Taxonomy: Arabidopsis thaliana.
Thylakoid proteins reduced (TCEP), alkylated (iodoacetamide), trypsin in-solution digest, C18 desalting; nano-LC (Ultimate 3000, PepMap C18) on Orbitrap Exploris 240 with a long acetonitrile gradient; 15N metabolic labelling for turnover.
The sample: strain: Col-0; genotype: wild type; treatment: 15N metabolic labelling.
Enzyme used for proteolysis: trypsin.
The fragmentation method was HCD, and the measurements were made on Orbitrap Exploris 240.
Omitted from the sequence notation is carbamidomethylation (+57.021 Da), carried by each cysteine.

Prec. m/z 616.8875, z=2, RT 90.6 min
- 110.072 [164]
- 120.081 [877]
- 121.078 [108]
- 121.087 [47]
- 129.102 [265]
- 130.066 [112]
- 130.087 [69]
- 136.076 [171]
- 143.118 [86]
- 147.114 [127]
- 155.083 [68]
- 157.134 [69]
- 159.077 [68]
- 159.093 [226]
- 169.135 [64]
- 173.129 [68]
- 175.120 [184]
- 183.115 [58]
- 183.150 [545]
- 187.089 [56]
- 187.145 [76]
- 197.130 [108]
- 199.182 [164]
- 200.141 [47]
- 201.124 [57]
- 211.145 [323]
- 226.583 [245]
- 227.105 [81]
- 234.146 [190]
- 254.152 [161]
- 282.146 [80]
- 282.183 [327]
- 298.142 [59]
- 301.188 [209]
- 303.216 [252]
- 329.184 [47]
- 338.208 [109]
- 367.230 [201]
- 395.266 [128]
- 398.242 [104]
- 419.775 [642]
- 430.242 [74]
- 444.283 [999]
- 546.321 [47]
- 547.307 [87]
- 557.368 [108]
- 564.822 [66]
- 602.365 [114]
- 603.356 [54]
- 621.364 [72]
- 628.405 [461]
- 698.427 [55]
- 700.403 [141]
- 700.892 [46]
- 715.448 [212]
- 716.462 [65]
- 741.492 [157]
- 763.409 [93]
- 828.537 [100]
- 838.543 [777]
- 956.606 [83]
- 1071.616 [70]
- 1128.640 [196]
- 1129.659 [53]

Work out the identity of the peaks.
y1 at 147.114, y2 at 234.146, y4 at 444.283, y5 at 557.368, y6 at 628.405, y7 at 741.492, y8 at 838.543, y8++ at 419.775, b3 at 282.146, y1-H2O at 129.102, y1-NH3 at 130.087, a3 at 254.152, int. PLA at 282.183, int. IPLA at 395.266

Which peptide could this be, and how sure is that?
- (-17.03)-QGLIPLAIPLSK, 99%

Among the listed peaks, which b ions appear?
b3.

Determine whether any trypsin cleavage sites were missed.
None were missed.